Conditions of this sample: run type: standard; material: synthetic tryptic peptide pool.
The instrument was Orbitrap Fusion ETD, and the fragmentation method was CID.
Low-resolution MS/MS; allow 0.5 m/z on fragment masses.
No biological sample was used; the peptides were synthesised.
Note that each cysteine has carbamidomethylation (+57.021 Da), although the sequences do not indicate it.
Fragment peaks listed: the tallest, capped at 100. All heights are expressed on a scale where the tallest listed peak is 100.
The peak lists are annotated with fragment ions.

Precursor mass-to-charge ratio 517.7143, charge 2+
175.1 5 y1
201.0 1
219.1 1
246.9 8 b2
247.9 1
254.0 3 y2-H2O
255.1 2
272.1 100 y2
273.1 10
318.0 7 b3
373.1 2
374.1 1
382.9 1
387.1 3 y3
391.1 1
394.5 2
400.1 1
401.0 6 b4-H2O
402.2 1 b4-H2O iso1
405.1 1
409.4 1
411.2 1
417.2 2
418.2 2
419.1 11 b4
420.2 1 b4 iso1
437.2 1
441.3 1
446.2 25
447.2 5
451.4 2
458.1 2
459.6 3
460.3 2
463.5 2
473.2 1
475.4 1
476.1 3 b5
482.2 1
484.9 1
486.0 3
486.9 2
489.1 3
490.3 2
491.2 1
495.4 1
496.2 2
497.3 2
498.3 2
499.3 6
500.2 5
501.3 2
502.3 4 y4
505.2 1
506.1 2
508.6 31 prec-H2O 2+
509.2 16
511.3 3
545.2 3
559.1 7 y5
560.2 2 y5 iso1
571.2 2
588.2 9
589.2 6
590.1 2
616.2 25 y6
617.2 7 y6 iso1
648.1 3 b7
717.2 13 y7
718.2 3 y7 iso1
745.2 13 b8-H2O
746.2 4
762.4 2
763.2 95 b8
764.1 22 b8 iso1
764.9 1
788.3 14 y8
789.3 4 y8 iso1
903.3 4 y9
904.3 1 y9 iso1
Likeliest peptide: MN[Deamidated]ATGGDDPR
Certainty: confident, 99%
Other possibilities: -
Formula: C39H63N13O18S
Backbone bonds with an ion: 9 of 9
Neutral mass: 1033.414 Da
Order not fixed by the main ion series: none